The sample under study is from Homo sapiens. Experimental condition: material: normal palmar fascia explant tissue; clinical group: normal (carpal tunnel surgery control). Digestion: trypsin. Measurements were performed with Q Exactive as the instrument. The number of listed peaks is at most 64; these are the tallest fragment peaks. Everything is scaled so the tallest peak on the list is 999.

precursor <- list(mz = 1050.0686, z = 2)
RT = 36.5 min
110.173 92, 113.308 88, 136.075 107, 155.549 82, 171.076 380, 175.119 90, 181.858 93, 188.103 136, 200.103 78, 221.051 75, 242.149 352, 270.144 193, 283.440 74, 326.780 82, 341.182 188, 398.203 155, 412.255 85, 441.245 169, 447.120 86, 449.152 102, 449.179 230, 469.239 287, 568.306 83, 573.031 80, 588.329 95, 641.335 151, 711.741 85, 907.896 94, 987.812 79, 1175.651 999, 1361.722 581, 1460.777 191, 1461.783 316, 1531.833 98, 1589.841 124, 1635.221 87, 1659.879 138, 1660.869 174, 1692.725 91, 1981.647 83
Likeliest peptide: GLP(ox)GVAGAVGEPGPLGIAGPP(ox)GAR
Probability correct: 0.35
Other possibilities: -
Identified fragments: y1 = 175.119, y7 = 641.335, y13 = 1175.651, y13++ = 588.329, y15 = 1361.722, y16 = 1460.777, y17 = 1531.833, y19 = 1659.879, b4 = 341.182, b7 = 568.306, internal AGA = 200.103, internal GIA = 242.149, internal P(ox)GV = 270.144, internal P(ox)GVAG = 398.203, internal P(ox)GVAGA = 469.239, y16 M+1 = 1461.783, y19 M+1 = 1660.869